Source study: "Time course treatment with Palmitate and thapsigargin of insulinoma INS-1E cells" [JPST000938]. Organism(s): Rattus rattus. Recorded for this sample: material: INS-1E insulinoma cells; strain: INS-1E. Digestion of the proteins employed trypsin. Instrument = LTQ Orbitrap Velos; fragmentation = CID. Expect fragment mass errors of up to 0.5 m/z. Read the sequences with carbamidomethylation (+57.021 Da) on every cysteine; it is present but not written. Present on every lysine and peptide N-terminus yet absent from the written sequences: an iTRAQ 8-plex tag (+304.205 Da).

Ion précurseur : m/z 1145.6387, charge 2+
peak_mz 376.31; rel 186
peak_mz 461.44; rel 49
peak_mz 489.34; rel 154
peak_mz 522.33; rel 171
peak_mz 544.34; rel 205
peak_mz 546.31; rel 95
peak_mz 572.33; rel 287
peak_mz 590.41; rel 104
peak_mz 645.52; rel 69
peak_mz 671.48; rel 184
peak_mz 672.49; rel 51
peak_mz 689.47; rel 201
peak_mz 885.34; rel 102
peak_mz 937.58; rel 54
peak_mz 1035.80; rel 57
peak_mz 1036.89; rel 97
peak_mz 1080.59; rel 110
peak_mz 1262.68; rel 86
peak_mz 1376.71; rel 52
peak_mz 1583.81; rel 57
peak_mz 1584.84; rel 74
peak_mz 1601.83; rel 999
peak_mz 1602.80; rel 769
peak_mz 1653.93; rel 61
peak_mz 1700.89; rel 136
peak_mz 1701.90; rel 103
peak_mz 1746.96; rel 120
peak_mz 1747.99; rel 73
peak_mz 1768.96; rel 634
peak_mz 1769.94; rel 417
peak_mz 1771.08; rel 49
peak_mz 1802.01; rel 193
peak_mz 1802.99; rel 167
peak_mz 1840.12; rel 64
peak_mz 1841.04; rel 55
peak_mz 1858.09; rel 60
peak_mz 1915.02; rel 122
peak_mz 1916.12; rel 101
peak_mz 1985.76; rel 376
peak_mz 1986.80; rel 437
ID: none found
Observed mass: 2289.263 Da